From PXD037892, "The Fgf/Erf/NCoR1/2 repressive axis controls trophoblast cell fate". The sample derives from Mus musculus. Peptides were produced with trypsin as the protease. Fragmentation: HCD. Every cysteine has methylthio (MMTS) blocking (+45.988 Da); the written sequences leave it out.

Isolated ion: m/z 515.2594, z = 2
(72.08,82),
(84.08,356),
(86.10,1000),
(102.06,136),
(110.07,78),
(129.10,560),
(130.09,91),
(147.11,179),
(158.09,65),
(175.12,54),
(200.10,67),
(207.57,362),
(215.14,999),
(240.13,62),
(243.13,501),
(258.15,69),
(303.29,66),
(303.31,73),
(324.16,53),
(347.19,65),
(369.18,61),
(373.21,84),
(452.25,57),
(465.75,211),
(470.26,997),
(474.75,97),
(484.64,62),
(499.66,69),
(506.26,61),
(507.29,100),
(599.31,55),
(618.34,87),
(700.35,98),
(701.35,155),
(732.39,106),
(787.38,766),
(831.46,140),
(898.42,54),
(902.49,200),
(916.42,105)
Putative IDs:
* LESTEPPEK - very strong
Modifications: none; Precursor error: +1.6 ppm; Bond coverage: 7 of 8; From protein: AT-rich interactive domain-containing protein 3A (Arid3a, Q62431); Stretches of unproven order: P7-E8
Fragment annotation: 84.08 is imm. K-NH3 | 86.10 is imm. L/I | 102.06 is imm. E | 129.10 is y1-H2O | 130.09 is y1-NH3 | 147.11 is y1 | 215.14 is a2 | 243.13 is b2 | 258.15 is y2-H2O | 324.16 is internal EPP | 373.21 is y3 | 452.25 is y4-H2O | 470.26 is y4 | 599.31 is y5 | 700.35 is y6 | 787.38 is y7 | 898.42 is y8-H2O | 916.42 is y8
Probable second peptide in the scan: KAVNDVSGLK [z=2] - 618.34 is y6 | 732.39 is y7 | 831.46 is y8 | 902.49 is y9